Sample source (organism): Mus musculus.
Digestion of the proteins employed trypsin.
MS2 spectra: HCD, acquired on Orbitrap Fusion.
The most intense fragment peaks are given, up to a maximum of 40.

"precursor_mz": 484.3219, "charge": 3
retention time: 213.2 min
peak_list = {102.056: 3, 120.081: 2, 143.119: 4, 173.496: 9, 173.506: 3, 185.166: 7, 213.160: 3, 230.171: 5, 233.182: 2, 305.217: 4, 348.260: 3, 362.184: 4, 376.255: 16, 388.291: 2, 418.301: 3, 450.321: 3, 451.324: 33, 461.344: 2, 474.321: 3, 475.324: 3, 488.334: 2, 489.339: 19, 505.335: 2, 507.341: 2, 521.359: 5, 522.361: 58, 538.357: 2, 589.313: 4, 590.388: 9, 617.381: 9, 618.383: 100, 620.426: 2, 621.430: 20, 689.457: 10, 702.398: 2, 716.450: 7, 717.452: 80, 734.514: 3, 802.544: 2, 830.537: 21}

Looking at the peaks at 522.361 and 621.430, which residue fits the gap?
Gap: 99.069 | Match: valine (V) | Residue mass: 99.068

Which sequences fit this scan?
[+304.2071]-ALEVLVAK[+304.2071]
Match probability: 99%

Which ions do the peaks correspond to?
y1 451.324; y2 522.361; y3 621.430; y4 734.514; y7(2+) 538.357; b1 376.255; b2 489.339; b3 618.383; b4 717.452; b5 830.537; y2-17 505.335; a1 348.260; a2 461.344; a3 590.388; a4 689.457; a5 802.544; VL-28 internal 185.166; VL internal 213.160; Imm-E 102.056; tag ion 305.217

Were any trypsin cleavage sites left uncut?
No missed cleavages.

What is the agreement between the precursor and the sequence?
Error +1.6 ppm vs. calculated m/z 484.3211.

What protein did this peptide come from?
Aldo-keto reductase family 1 member A1 (Akr1a1, Q9JII6), residues 146 to 153.